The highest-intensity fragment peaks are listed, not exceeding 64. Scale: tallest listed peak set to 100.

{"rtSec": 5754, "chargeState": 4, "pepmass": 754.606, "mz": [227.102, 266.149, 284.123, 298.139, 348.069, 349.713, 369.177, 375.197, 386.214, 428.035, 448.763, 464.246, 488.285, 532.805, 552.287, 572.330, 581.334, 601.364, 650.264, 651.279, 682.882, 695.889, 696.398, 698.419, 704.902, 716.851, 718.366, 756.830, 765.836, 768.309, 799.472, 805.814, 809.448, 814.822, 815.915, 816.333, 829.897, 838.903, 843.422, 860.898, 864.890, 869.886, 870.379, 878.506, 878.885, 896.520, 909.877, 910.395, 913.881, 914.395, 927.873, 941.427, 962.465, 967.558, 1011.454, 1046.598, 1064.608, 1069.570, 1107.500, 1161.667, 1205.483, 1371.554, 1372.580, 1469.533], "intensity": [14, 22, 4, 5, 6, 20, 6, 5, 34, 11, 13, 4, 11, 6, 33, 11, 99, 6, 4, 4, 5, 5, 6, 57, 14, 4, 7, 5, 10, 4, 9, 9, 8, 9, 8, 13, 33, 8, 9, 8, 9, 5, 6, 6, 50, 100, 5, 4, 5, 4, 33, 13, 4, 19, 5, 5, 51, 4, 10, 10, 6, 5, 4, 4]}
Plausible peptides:
* SAARPS(ph)PS(ph)PERSSTGPEPPAPTPLLAER (65%)
* SAARPS(ph)PSPERSS(ph)TGPEPPAPTPLLAER (15%)
* SAARPS(ph)PSPERS(ph)STGPEPPAPTPLLAER (15%)
Measured neutral mass: 3014.395 Da
Fragment matches, assuming the first:
- int(PE), 227.10
- int(PPA), 266.15
- int(GPE), 284.12
- y6^2, 349.71
- y3, 375.20
- b4, 386.21
- y8^2, 448.76
- int(PPAPT), 464.25
- y4, 488.29
- y10^2, 532.81
- b6-H3PO4, 552.29
- y11-H2O^2, 572.33
- y11^2, 581.33
- y5, 601.36
- b6, 650.26
- y6, 698.42
- b15-H3PO4^2, 765.84
- y7, 799.47
- b15-H2O^2, 805.81
- b15^2, 814.82
- b8-H3PO4, 816.33
- y8-H2O, 878.51
- b17-H3PO4^2, 878.89
- y8, 896.52
- b17^2, 927.87
- y9, 967.56
- b20-H3PO4^2, 1011.45
- y10-H2O, 1046.60
- y10, 1064.61
- y11, 1161.67
- b13-H3PO4, 1372.58

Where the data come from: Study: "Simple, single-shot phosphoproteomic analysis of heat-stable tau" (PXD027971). Organisms in this study: Macaca mulatta and Rattus norvegicus. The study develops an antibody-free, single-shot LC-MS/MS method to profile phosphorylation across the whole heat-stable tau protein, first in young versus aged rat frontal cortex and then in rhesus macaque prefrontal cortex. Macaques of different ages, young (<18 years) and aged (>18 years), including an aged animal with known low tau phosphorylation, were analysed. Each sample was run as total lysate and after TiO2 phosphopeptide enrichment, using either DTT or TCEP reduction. Cleaved with trypsin. Measured on Q Exactive.